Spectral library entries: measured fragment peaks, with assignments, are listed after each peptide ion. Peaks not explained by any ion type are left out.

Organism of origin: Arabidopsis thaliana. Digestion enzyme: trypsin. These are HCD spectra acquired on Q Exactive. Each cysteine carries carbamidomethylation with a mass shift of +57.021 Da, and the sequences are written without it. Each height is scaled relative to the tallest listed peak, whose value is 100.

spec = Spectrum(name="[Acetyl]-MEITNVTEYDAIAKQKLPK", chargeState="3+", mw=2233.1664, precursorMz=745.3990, masses=np.array([174.059,186.125,187.072,187.145,197.129,214.119,215.139,216.098,226.155,231.098,244.166,303.101,315.167,357.249,385.255,388.193,416.187,499.223,637.880,702.403,741.499,752.922,802.457,802.961,812.539,859.481,859.983,901.494,910.000,925.625,966.534,996.654,1111.691,1274.755,1403.799,1404.790,1504.836]), heights=np.array([77,18,12,17,20,15,46,40,22,12,94,100,12,17,26,11,16,17,13,11,11,48,18,20,35,27,31,17,63,15,11,23,18,26,13,13,22]), label=["b1","internal NV-CO","internal DA","internal IT-CO","internal IT-H2O","internal NV","internal IT","internal TN","y2-H2O","internal TE","y2","b2","internal TNV","y3","internal KQK","a3","b3","b4-H2O","y11²⁺","y12²⁺","y6","y13²⁺","y14²⁺","y14²⁺ isotope","y7","y15²⁺","y15²⁺ isotope","y16-NH3²⁺","y16²⁺","y8","y17²⁺","y9","y10","y11","y12","y12 isotope","y13"])
Estimated confidence: 0.99

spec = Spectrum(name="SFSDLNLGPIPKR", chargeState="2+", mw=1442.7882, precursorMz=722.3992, masses=np.array([120.081,175.120,207.113,235.108,400.268,610.405,635.337,667.425,780.505,894.557,1007.621,1209.675]), heights=np.array([78,50,100,62,61,23,19,99,39,49,19,32]), label=["immonium F","y1","a2","b2","y3","y5","b12²⁺","y6","y7","y8","y9","y11"])
Estimated confidence: 0.99